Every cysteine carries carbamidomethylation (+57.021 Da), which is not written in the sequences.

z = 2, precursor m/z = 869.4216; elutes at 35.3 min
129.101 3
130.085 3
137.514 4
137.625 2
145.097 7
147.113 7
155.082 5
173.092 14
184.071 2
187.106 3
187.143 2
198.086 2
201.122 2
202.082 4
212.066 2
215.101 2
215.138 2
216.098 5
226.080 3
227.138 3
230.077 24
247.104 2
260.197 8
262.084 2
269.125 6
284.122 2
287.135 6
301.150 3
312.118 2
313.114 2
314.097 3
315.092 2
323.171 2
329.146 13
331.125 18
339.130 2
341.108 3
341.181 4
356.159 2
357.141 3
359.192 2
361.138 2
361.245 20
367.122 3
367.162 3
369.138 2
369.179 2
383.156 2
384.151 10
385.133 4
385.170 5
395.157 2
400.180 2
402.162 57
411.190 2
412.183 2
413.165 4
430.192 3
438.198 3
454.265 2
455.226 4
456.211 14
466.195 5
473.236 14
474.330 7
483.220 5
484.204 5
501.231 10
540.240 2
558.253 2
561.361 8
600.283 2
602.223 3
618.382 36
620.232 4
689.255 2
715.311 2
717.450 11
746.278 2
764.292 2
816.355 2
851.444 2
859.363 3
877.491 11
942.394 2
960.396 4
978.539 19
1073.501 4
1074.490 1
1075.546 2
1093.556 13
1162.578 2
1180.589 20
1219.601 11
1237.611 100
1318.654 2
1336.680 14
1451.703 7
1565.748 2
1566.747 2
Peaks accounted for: 129.101: y1-18 | 130.085: y1-17 | 145.097: a2 | 147.113: y1 | 155.082: b2-18 | 173.092: b2 | 187.106: internal DV-28 | 187.143: internal IT-28 | 198.086: internal TN-18 | 201.122: internal SI | 202.082: internal ND-28 | 215.101: internal DV | 215.138: internal IT | 216.098: internal TN | 230.077: internal ND | 260.197: y2 | 262.084: internal TC | 269.125: b3-18 | 287.135: b3 | 313.114: internal TND-18 | 329.146: internal NDV | 331.125: internal TND | 359.192: internal GSIT | 361.138: internal GSDT | 361.245: y3 | 384.151: b4-18 | 385.133: b4-17 | 402.162: b4 | 430.192: internal TNDV | 473.236: a5 | 474.330: y4 | 483.220: b5-18 | 484.204: b5-17 | 501.231: b5 | 540.240: b6-18 | 558.253: b6 | 561.361: y5 | 618.382: y6 | 717.450: y7 | 978.539: y9 | 1075.546: y10-18 | 1093.556: y10 | 1162.578: y11-18 | 1180.589: y11 | 1219.601: y12-18 | 1237.611: y12 | 1336.680: y13 | 1451.703: y14 | 1565.748: y15 | 1566.747: y15 M+1
What it could be:
1. ATNDVGSDTCVGSITLK - firm, 99%
Calculated mass: 1736.8251 Da
Error: +2.1 ppm
Share of listed intensity explained: 78%
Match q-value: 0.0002

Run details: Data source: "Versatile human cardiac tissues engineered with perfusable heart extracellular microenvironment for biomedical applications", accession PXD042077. The sample comes from Sus scrofa domesticus. Sample conditions: material: decellularized heart extracellular matrix hydrogel. Protease: trypsin. Which instrument and fragmentation? Q Exactive HF and HCD.